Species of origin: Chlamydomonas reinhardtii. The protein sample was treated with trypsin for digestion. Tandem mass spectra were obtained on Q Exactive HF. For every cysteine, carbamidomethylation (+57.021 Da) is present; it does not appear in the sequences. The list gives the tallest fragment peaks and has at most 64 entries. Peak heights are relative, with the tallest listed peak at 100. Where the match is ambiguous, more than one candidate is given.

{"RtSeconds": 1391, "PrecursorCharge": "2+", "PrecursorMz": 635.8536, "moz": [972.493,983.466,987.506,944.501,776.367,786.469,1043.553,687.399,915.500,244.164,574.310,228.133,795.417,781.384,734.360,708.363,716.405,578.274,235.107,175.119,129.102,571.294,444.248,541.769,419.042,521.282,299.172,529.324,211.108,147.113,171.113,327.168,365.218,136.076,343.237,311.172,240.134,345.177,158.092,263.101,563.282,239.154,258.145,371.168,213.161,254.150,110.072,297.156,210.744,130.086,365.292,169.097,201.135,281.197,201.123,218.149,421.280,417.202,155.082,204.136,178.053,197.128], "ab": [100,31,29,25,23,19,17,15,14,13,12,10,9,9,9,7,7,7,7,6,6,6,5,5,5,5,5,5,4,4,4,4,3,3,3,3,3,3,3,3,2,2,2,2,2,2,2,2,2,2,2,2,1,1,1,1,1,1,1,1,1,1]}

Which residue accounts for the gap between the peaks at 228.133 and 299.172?
They sit 71.039 apart, and that matches alanine (A) (residue mass 71.037).

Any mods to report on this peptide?
None.

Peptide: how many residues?
13 residues in total.

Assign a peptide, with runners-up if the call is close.
LNAGEVSASVVPK [almost certain, 99%]

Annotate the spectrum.
147.113 y1; 244.164 y2; 343.237 y3; 687.399 y7; 786.469 y8; 915.500 y9; 1043.553 y11; 228.133 b2; 299.172 b3; 129.102 y1-H2O; 130.086 y1-NH3; 211.108 b2-NH3; 240.134 internal-VSA-H2O; 258.145 internal-VSA; 345.177 internal-VSAS

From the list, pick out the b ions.
b2 and b3.

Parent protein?
Uncharacterized protein (CHLRE_12g522450v5, A8J5T5), residues 1253 to 1265.

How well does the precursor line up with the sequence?
With a calculated m/z of 635.8537, the error comes to -0.2 ppm.

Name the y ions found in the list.
y1, y2, y3, y7, y8, y9 and y11.